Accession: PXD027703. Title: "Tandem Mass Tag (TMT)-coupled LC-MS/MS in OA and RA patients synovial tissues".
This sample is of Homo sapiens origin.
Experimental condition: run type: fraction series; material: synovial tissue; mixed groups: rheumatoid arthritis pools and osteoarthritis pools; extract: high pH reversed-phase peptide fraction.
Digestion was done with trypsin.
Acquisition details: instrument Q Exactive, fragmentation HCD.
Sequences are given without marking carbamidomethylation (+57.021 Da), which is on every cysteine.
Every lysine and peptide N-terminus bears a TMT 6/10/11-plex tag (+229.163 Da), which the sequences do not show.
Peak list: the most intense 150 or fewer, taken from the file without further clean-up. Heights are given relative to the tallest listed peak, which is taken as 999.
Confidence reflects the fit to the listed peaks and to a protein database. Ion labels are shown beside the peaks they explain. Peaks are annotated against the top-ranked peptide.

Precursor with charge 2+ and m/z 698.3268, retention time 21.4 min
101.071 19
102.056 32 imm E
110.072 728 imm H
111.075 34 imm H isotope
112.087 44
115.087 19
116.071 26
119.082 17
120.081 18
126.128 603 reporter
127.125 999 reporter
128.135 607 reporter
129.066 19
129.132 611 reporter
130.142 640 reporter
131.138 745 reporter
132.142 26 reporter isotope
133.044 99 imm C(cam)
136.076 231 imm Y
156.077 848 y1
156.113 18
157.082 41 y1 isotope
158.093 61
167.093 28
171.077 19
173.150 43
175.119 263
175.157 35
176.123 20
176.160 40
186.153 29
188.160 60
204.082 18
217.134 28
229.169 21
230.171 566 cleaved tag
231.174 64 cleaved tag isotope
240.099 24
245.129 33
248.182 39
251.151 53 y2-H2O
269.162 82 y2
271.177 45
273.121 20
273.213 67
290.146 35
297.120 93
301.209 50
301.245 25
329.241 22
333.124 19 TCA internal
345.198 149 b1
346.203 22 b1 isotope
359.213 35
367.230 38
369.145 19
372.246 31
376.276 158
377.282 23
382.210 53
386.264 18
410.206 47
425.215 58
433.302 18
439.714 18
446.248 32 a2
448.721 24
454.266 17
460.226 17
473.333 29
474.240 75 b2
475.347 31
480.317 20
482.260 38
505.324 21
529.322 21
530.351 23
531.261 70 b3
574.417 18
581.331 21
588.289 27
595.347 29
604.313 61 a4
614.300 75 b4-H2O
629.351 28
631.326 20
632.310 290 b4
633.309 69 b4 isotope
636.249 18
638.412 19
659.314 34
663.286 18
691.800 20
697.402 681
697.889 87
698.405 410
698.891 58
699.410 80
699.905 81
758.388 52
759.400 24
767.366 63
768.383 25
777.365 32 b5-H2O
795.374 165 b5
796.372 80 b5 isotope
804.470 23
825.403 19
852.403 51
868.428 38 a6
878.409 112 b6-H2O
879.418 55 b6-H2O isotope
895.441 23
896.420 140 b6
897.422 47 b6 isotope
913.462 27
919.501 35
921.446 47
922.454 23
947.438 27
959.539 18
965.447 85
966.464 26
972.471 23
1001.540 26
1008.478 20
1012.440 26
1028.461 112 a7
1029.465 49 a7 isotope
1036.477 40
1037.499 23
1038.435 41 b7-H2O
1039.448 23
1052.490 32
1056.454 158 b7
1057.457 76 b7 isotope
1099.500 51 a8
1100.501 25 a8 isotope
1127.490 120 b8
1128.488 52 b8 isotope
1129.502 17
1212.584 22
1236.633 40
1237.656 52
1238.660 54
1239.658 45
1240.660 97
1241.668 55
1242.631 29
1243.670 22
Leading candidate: DEGTYTCALH (99%)
Modified residues: only the fixed ones; Theoretical neutral mass: 1394.6339 Da; Precursor error: +3.7 ppm; Intensity explained: 65%; Bond coverage: 9 of 9; Protein: Thy-1 membrane glycoprotein (THY1, P04216); Protein's organism: Homo sapiens; Observed mass: 1394.639 Da